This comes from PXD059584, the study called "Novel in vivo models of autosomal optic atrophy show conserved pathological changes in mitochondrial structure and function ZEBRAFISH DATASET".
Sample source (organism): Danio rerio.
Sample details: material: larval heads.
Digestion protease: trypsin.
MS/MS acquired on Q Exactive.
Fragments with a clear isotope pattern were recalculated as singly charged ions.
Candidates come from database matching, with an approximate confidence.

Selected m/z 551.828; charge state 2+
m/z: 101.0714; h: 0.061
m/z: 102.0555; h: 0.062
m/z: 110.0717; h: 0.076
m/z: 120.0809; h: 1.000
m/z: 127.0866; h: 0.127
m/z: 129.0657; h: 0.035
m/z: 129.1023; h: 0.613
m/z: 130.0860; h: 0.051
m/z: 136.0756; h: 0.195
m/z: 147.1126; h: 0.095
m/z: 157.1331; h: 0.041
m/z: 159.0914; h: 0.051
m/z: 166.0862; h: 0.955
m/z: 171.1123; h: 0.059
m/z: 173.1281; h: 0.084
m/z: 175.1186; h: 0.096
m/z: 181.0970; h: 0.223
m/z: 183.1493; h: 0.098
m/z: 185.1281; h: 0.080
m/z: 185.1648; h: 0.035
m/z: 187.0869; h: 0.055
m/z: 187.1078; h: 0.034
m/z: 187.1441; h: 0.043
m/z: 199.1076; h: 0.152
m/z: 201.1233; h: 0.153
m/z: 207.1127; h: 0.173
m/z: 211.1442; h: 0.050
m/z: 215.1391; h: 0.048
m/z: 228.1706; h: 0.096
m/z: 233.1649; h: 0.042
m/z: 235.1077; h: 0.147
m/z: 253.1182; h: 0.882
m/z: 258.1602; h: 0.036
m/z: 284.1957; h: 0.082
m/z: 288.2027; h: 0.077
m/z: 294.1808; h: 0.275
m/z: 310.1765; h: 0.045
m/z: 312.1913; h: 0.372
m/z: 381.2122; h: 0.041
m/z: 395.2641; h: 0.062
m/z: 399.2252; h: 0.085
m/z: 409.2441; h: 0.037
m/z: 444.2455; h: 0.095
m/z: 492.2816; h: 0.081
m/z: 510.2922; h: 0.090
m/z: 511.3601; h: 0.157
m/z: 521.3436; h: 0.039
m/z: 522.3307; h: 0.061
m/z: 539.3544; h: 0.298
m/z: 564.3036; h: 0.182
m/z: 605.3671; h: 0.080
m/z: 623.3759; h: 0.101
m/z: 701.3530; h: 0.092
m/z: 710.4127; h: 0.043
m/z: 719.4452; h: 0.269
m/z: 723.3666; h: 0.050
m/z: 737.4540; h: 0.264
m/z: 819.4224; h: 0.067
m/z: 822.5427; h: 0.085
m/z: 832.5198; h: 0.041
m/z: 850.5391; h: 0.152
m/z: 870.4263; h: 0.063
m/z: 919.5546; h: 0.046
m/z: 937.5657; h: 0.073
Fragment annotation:
y1 +F	166.0862
y2 +S	253.1182
y5 +PTI	564.3036
b2 +KV	228.1706
b5 +PTL	539.3544
b7 +PT	737.4540
b8 +I	850.5391
b9 +S	937.5657
y2-H2O	235.1077
b2-NH3	211.1442
b4-NH3	409.2441
b5-H2O	521.3436
b5-NH3	522.3307
b7-H2O	719.4452
b9-H2O	919.5546
a5	511.3601
a8	822.5427
int PT-CO	171.1123
int IS-CO	173.1281
int PT-H2O	181.0970
int TL-CO	187.1441
int PT	199.1076
int IS	201.1233
int TL	215.1391
int PTL-H2O	294.1808
int PTL	312.1913
int PTIS	399.2252
int PTLPT	510.2922
int PTLPTI	623.3759
imm. F	120.0809
What it could be:
1. KVPTLPTISF, high
PTMs: none
Share of listed intensity explained: 69%
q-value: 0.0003
Organism: Danio rerio
Order taken from the database: K1-V2, P3-L5, P6-T7